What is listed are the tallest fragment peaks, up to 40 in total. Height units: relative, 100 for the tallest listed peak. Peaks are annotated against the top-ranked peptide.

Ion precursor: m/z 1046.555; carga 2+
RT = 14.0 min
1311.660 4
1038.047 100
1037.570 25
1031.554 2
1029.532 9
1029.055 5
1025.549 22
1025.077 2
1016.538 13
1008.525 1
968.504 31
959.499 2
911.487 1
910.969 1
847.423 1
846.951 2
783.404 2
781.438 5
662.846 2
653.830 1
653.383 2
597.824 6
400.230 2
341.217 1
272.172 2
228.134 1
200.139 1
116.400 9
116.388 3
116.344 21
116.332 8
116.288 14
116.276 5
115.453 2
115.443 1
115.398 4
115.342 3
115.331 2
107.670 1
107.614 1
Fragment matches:
1038.047	precursor-17^2
597.824	y9^2
781.438	y6
1311.660	b12
400.230	y3
846.951	b15^2
959.499	b17^2
272.172	y2
653.383	y5
783.404	y13^2
200.139	a2
228.134	b2
341.217	b3
653.830	y10-17^2
910.969	b16^2
Rank 1: NLLVSGANERQEQPRQPR
Certainty: 99%
Not ruled out: nothing close
Modified residues: none
Cleavages seen: 9 of 17
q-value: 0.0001
Residues the ladder does not order: N1-L2, V4-S5, G6-E9, R10-E12, P14-R15

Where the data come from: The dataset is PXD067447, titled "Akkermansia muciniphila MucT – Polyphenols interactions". Species sampled: Akkermansia muciniphila ATCC BAA-835. Sample details: strain: MucT (ATCC BAA-835); material: cells; medium: basal medium; treatment: vehicle control; time: 12 h. Enzyme: trypsin. Spectra were acquired by HCD fragmentation; the instrument was Orbitrap Exploris 480.